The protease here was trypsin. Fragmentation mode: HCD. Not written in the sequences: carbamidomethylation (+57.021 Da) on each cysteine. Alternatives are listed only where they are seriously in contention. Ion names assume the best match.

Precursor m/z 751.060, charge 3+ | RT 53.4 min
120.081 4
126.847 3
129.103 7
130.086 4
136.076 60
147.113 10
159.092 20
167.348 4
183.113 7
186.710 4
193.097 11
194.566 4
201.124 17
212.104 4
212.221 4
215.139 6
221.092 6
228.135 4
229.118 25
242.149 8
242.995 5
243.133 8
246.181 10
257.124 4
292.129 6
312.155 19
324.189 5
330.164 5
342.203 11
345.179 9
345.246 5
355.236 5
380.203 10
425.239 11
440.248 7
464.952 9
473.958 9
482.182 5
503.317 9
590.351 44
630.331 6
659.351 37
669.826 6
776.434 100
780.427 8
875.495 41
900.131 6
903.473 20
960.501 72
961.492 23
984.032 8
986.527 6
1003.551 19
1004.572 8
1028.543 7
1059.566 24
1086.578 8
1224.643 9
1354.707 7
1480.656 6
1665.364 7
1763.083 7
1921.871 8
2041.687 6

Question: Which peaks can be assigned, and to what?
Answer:
147.113 y1 +K
246.181 y2 +V
345.246 y3 +V
503.317 y5 +SA
590.351 y6 +S
776.434 y7 +W
875.495 y8 +V
1003.551 y9 +Q
229.118 b2 +EV
342.203 b3 +L
1028.543 b9
129.103 y1-H2O
130.086 y1-NH3
380.203 y7-NH3++
986.527 y9-NH3
324.189 b3-H2O
780.427 b7-H2O
201.124 a2
193.097 GY-CO internal
221.092 GY internal
228.135 QV internal
242.149 LQ internal
257.124 QQ internal
292.129 YQ internal
345.179 SSAV internal
355.236 LLQ internal
136.076 Imm-Y
159.092 Imm-W

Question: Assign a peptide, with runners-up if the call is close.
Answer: {"EVLLQQSVMGYQVWSSAVVK": "90%"}